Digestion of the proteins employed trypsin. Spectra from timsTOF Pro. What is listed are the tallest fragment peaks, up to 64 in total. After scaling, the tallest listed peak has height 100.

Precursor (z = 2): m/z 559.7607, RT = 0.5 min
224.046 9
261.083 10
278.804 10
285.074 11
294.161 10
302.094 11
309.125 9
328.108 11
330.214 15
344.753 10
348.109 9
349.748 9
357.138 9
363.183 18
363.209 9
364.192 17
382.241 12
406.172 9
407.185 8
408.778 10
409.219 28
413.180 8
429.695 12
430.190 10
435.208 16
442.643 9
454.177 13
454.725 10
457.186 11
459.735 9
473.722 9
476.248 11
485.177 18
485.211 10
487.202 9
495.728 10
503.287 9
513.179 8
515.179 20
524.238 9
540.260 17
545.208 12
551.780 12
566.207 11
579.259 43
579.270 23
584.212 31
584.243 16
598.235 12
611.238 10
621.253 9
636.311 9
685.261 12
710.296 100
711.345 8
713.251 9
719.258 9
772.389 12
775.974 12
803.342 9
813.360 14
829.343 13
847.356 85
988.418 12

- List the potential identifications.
  ATVHMSETDK
Certainty: confident, 99%

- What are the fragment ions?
  y3: 363.183
y5: 579.259
y6: 710.296
y7: 847.356
y8²⁺: 473.722
y9²⁺: 524.238
b4: 409.219
b5: 540.260
y7-H2O: 829.343
int HMSE: 485.177

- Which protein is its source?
  Kininogen (LOC106584303, A0A1S3PBB7, Salmo salar), residues 117 to 126; number of other genes with the same peptide: 6.

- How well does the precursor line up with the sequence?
  -0.5 ppm, based on a calculated m/z of 559.7610.